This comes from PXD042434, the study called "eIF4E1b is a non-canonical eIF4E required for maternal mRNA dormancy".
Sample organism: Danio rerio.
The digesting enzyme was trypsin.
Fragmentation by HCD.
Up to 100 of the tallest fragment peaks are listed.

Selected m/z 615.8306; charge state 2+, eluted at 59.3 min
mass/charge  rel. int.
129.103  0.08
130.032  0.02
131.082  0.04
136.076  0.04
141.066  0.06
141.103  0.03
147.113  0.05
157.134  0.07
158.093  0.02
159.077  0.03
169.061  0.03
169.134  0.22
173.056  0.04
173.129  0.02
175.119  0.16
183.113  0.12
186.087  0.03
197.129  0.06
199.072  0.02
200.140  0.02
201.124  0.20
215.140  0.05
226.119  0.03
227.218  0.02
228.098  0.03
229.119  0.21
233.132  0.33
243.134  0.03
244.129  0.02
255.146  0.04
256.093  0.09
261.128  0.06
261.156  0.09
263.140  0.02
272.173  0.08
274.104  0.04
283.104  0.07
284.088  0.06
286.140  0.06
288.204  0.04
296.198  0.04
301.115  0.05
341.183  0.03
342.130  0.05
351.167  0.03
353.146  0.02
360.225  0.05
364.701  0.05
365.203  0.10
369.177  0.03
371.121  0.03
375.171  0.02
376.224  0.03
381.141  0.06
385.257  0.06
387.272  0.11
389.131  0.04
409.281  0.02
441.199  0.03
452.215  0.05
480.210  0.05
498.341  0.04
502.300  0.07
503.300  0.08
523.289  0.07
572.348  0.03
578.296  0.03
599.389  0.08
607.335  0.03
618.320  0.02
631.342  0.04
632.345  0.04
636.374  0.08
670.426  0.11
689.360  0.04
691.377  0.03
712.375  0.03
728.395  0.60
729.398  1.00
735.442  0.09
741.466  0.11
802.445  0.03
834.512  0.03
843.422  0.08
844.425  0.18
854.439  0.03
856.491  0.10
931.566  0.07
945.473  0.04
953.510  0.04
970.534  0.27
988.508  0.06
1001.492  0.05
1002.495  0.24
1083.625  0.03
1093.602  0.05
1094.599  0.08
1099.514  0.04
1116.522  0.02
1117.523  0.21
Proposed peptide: M[+15.9949]INDAATILPR
Match confidence: 99%
Calculated mass: 1229.6438 Da
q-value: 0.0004
Neutral mass: 1229.647 Da
Fragment ions: 158.093: y1-NH3, 175.119: y1, 197.129: b2-CH4SO, 233.132: a2, 255.146: y2-NH3, 261.128: b2, 272.173: y2, 375.171: b3, 385.257: y3, 498.341: y4, 599.389: y5, 670.426: y6, 741.466: y7, 856.491: y8, 953.510: y9-NH3, 970.534: y9, 1083.625: y10